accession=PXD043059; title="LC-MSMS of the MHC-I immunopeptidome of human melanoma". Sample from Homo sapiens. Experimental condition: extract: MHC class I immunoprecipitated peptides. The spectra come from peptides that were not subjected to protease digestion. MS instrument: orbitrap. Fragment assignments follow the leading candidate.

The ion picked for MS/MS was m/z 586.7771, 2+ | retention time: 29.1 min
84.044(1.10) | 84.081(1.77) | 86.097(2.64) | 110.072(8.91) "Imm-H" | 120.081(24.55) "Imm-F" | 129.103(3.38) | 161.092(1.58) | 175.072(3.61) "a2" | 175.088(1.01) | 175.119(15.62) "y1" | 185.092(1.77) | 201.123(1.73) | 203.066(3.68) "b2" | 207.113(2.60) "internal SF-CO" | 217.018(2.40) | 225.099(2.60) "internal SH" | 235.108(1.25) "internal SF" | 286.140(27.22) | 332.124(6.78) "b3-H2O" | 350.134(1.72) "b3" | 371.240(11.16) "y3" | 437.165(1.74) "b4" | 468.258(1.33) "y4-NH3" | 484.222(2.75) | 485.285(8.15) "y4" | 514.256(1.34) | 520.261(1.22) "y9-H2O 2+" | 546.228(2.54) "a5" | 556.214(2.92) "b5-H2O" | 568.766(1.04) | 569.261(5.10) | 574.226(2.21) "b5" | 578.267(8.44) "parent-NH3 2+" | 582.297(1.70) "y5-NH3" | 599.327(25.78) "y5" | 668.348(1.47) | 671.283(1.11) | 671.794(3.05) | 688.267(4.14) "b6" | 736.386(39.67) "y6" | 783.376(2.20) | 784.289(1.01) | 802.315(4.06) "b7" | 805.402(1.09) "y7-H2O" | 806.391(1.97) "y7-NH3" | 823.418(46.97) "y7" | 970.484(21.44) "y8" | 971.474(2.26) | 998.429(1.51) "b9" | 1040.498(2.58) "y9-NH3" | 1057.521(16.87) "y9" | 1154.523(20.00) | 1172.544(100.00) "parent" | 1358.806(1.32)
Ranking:
- DSFSHNNPVR 99%
Modified residues: none; Theoretical neutral mass: 1171.5370 Da; Explained intensity: 81%; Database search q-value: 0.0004; Source protein: Histone-lysine N-methyltransferase KMT5B (KMT5B, Q4FZB7); Residues: 117-126